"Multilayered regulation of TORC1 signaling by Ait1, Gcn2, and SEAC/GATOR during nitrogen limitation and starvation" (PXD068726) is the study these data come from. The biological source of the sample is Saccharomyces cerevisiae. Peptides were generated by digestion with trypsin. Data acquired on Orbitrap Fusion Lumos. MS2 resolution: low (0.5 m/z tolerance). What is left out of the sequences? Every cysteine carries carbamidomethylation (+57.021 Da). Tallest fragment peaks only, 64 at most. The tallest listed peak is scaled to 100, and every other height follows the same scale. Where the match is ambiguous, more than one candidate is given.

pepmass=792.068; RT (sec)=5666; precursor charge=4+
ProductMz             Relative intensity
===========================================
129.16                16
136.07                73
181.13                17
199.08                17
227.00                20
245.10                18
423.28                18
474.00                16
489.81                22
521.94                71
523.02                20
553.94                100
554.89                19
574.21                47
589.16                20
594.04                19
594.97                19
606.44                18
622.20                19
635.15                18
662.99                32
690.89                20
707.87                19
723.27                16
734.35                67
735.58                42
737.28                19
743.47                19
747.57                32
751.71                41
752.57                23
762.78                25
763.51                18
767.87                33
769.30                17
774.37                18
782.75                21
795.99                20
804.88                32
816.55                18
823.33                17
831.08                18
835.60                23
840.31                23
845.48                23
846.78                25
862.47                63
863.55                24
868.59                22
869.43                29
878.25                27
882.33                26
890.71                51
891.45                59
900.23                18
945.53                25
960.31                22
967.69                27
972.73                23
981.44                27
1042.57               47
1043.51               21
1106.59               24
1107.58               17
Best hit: S(+79.97)DEEHTFETADAGSS(+79.97)ATYPM(+15.99)QCSALRK
Reliability: 0.25
Not ruled out: S(+79.97)DEEHTFETADAGSSAT(+79.97)YPM(+15.99)QCSALRK 0.10; SDEEHT(+79.97)FETADAGSS(+79.97)ATYPM(+15.99)QCSALRK 0.10; SDEEHTFET(+79.97)ADAGSS(+79.97)ATYPM(+15.99)QCSALRK 0.10
These differ only in where the modification sits.
Labelled peaks (top candidate):
y5	574.21
y6	734.35
y7	862.47
y9	1106.59
y9++	553.94
y13++	804.88
y20+++	747.57
y1-H2O	129.16
y7-NH3	845.48
b18-H3PO4++	981.44
prec-H3PO4++++	767.87
Y immonium	136.07
y7 isotope	863.55
y9 isotope	1107.58